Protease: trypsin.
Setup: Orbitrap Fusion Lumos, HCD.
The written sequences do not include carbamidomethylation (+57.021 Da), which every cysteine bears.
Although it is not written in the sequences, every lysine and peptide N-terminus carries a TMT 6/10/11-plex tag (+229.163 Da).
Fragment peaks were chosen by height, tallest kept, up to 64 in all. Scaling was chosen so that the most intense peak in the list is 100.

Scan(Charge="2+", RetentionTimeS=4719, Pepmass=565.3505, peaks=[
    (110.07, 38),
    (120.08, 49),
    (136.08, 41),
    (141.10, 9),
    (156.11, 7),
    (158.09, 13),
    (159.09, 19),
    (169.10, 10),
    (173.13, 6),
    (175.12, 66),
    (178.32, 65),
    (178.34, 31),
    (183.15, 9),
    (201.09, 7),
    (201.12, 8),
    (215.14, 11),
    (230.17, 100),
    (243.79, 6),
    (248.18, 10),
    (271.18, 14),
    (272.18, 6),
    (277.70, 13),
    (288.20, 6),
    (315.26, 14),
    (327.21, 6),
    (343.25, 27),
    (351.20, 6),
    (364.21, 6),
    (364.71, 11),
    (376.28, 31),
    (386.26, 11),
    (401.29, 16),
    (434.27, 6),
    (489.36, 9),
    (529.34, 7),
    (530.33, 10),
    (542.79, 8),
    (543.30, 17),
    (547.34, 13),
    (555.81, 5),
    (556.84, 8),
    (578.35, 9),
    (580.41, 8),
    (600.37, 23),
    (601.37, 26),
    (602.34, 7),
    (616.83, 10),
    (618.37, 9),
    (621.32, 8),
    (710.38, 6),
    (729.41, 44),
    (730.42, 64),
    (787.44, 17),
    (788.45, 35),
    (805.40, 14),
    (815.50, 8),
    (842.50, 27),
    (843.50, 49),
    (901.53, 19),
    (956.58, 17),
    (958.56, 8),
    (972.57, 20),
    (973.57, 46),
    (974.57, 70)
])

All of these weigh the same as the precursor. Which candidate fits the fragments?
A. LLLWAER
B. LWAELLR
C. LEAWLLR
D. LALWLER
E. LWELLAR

Best fit: B

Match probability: 99%
Peak identities:
175.12 → y1
288.20 → y2
401.29 → y3
530.33 → y4
601.37 → y5
787.44 → y6
343.25 → b1
529.34 → b2
600.37 → b3
729.41 → b4
842.50 → b5
158.09 → y1-NH3
271.18 → y2-NH3
315.26 → a1
556.84 → precursor-NH3++
159.09 → immonium W
230.17 → tag ion